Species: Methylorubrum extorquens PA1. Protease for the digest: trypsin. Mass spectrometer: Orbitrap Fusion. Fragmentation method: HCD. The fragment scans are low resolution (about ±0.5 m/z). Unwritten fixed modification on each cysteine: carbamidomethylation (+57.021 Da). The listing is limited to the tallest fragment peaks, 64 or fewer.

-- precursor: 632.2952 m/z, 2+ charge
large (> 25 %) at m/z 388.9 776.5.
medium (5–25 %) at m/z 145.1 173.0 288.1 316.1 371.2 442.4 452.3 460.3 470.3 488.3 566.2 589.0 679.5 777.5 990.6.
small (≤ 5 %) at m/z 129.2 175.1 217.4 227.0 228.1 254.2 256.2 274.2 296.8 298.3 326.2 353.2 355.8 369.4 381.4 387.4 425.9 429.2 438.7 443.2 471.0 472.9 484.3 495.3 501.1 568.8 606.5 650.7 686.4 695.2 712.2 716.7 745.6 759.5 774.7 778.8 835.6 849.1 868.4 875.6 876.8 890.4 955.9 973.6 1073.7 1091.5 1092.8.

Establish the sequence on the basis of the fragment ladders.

Taking the precursor at m/z 632.2952 with its charge of 2+, we get a neutral mass of 1262.576 Da.

For the y series, read from the C-terminus and start from water plus a proton (19.018):
y1 175.1: +156.1 = R
y3 495.3: +320.2 = perhaps C(+57.02) + C(+57.02)
y4 566.2: +70.9 = A
y5 679.5: +113.3 = L/I
y6 776.5: +97.0 = P
y8 990.6: +214.1 = a gap that fits D + V, or L/I + T (order open)
y9 1091.5: +100.9 = T
Whole peptide (MH+) minus the last y ion: 172.1 = a gap that fits A + T, or D + G (order open)

Take a proton (1.007) as the start and read the b series from the N-terminus:
b2 173.0: +172.0 = a gap that fits A + T, or D + G (order open)
b3 274.2: +101.2 = T
b5 488.3: +214.1 = a gap that fits D + V, or L/I + T (order open)

These steps get as far as [172.0]T[214.1]PLA[320.2]R, leaving the gaps open. I and L are not distinguished.

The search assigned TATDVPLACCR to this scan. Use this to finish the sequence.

TA accounts for the 172.0 gap (calc. 172.085).
DV accounts for the 214.1 gap (calc. 214.095).
C[+57.0215]C[+57.0215] accounts for the 320.2 gap (calc. 320.061).
The whole peptide comes to 1262.575 Da, against 1262.576 measured.

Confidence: secure, 99%
Peak assignments: 175.1 y1; 495.3 y3; 566.2 y4; 679.5 y5; 776.5 y6; 388.9 y6²⁺; 990.6 y8; 1091.5 y9; 173.0 b2; 274.2 b3; 488.3 b5; 759.5 y6-NH3; 256.2 b3-H2O; 371.2 b4-H2O; 470.3 b5-H2O; 145.1 a2; 460.3 a5; 777.5 y6 13C